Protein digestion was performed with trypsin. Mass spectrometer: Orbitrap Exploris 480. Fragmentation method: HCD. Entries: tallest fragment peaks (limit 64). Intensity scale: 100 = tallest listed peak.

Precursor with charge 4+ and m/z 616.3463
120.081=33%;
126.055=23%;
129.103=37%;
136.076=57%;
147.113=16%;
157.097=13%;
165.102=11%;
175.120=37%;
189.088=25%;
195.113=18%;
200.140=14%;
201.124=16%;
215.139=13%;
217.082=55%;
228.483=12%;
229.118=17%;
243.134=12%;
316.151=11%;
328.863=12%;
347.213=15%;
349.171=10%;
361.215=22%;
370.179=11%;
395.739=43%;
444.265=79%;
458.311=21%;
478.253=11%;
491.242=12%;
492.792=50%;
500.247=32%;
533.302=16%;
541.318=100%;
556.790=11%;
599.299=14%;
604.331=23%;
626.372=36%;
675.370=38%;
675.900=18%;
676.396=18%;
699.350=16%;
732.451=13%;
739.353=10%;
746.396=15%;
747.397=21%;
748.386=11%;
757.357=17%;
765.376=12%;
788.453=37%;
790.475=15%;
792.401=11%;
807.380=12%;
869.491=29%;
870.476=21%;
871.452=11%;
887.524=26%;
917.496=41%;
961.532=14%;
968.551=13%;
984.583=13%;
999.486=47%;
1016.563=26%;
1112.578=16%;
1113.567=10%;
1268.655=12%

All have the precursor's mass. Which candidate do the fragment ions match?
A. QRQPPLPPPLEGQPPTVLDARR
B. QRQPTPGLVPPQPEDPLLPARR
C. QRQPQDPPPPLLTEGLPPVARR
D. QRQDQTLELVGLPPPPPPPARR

Choice D, QRQDQTLELVGLPPPPPPPARR.

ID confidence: 0.99
Ion assignments: {"175.12": "y1", "347.21": "y6++", "790.48": "y7", "395.74": "y7++", "887.52": "y8", "444.27": "y8++", "984.58": "y9", "492.79": "y9++", "328.86": "y9+++", "541.32": "y10++", "361.22": "y10+++", "626.37": "y12++", "675.90": "y13++", "732.45": "y14++", "757.36": "b6", "999.49": "b8", "500.25": "b8++", "1112.58": "b9", "556.79": "b9++", "1268.66": "b11", "676.40": "y6-NH3", "788.45": "y15-NH3++", "1016.56": "y19-H2O++", "739.35": "b6-H2O", "370.18": "b6-H2O++", "491.24": "b8-H2O++", "129.10": "int(VG-CO)", "157.10": "int(VG)", "195.11": "int(PP)", "215.14": "int(TL)", "243.13": "int(LE)"}
Probably mixed in: SEVELAAALSDK (2+), giving y1 147.11, b2 217.08, b3 316.15, y3 349.17, y6 604.33, y7 675.37, y9 917.50